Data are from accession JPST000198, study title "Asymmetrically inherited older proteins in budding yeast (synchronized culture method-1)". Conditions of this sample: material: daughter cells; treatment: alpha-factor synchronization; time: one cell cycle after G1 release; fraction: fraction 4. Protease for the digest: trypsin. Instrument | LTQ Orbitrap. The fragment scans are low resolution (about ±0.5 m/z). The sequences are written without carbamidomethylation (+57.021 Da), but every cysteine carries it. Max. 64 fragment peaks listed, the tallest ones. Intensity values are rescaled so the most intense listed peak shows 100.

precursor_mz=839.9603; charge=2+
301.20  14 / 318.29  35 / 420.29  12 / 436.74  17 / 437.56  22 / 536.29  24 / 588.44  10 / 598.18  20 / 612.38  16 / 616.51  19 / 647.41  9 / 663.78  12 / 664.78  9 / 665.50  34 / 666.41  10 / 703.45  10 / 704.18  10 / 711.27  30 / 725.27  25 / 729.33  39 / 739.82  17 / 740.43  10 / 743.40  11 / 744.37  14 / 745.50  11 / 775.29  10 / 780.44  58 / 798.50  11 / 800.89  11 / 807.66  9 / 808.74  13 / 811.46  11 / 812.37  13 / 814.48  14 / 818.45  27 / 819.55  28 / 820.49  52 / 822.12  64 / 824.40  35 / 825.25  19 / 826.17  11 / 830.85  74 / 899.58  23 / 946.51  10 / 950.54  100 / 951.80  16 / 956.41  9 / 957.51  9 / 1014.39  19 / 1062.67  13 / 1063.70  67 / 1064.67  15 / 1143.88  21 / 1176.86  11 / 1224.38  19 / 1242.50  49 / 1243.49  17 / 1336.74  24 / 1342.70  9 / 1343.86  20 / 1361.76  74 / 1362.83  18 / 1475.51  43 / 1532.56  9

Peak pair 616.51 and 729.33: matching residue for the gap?
It works out to 112.82, which fits leucine or isoleucine (L/I) (residue mass 113.08).

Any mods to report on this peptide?
Affirmative: a heavy SILAC label on K16.

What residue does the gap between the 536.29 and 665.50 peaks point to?
That is a gap of 129.21, so it matches glutamate (E) (residue mass 129.04).

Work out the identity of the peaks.
950.54 y9; 830.85 precursor-H2O++; 1063.70 y10; 780.44 y7; 1242.50 b12; 729.33 b7; 824.40 b8-H2O; 665.50 y6; 711.27 b7-H2O; 819.55 y8-H2O; 536.29 y5; 1336.74 y12; 899.58 b9; 598.18 b6-H2O; 825.25 b8-H2O iso1; 1014.39 b10; 616.51 b6; 1243.49 b12 iso1; 1064.67 y10 iso1; 420.29 y4-NH3; 1176.86 y11; 588.44 a6; 666.41 y6 iso1; 647.41 y6-H2O

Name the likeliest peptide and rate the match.
VTAACIIIGDEVLNGK(+6), 0.99

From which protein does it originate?
Uncharacterized protein YMR178W (YMR178W, Q03219), residues 4 to 19.

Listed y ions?
y5, y6, y7, y9, y10, y11 and y12.

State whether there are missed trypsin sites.
Zero.

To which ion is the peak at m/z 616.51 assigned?
You are looking at b6 at m/z 616.51, which corresponds to the first 6 residues (VTAACI), charge 1+.